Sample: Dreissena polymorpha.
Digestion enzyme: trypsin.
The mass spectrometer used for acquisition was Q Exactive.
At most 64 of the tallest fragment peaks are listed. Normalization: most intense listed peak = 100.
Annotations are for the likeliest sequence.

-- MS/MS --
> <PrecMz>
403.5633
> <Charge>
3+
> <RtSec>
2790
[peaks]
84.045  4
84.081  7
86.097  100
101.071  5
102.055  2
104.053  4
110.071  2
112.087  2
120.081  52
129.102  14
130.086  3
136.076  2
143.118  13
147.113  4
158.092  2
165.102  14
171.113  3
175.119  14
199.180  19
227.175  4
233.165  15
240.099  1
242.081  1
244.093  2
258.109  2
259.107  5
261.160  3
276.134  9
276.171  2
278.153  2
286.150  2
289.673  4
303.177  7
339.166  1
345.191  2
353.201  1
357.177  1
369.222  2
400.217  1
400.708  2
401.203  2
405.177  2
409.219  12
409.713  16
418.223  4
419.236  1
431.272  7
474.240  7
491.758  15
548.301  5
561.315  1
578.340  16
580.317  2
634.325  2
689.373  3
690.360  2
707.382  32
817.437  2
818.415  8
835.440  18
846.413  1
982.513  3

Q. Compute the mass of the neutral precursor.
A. With 1.00728 as the proton mass, (m/z − 1.00728) × 3 = 1207.668 Da.

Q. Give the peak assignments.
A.
84.05,imm. E-18
84.08,imm. K-17
86.10,imm. L/I
101.07,imm. Q
102.06,imm. E
112.09,imm. R-17
120.08,imm. F
158.09,y1-17
175.12,y1
199.18,a2
227.18,b2
233.17,LF-28 internal
240.10,QE-18 internal
258.11,QE internal
261.16,LF internal
276.13,FQ internal
276.17,FK internal
286.15,y2-17
289.67,y4^2+
303.18,y2
345.19,y5-18^2+
405.18,FQE internal
409.22,y6-18^2+
409.71,y6-17^2+
418.22,y6^2+
431.27,y3
491.76,y7^2+
548.30,y8^2+
561.32,y4-17
578.34,y4
689.37,y5-18
690.36,y5-17
707.38,y5
817.44,y6-18
818.42,y6-17
835.44,y6
982.51,y7

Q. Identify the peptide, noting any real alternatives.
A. ILFQEFKQR
P(correct): 0.99

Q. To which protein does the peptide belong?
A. Myosin motor domain-containing protein (DPMN_026642, A0A9D4RDQ0), residues 612 to 620.

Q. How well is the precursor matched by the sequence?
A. Calculation gives m/z 403.5644, hence an error of -2.7 ppm.

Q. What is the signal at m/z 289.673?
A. m/z 289.673 is y4^2+: the last 4 residues (FKQR), charge 2+.

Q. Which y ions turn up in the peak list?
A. y1, y2, y3, y4, y5, y6, y7 and y8.